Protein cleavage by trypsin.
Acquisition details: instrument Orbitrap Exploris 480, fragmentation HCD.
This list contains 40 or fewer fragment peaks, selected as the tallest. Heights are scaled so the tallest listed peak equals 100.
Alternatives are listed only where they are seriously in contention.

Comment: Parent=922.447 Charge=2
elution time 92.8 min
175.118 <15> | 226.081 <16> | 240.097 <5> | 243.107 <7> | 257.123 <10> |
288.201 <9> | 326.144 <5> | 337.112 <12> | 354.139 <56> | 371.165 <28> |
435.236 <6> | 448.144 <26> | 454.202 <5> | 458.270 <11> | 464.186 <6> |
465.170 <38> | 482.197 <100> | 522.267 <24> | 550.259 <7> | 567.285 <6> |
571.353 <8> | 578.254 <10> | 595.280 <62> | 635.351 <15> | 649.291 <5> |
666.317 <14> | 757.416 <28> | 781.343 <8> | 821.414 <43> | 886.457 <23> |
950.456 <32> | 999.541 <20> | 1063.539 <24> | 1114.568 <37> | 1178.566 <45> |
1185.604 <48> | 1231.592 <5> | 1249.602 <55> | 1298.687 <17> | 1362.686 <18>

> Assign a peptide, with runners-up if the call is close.
(pyro)-QNQQLADLEGEISM(ox)LR
ID confidence: 0.99

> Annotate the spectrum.
b4 at 482.197, b5 at 595.280, b3 at 354.139, y11 at 1249.602, y11-CH4SO at 1185.604, y10 at 1178.566, y7 at 821.414, b4-NH3 at 465.170, y10-CH4SO at 1114.568, y8 at 950.456, internal NQQ at 371.165, y7-CH4SO at 757.416, y4 at 522.267, y9 at 1063.539, y8-CH4SO at 886.457, y9-CH4SO at 999.541, y12 at 1362.686, y12-CH4SO at 1298.687, b2 at 226.081, y5 at 635.351, y1 at 175.118, b6 at 666.317, b3-NH3 at 337.112, y4-CH4SO at 458.270, internal QQ at 257.123, b5-NH3 at 578.254, y2 at 288.201, b7 at 781.343, y5-CH4SO at 571.353, internal NQ at 243.107, a5 at 567.285, y3 at 435.236, b4-H2O at 464.186, a4 at 454.202, y11-H2O at 1231.592, a3 at 326.144, b6-NH3 at 649.291

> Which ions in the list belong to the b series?
b2, b3, b4, b5, b6 and b7.

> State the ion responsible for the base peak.
m/z: 482.197 | Ion: b4 | Description: the first 4 residues (QNQQ), charge 1+

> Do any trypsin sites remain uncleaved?
It has none.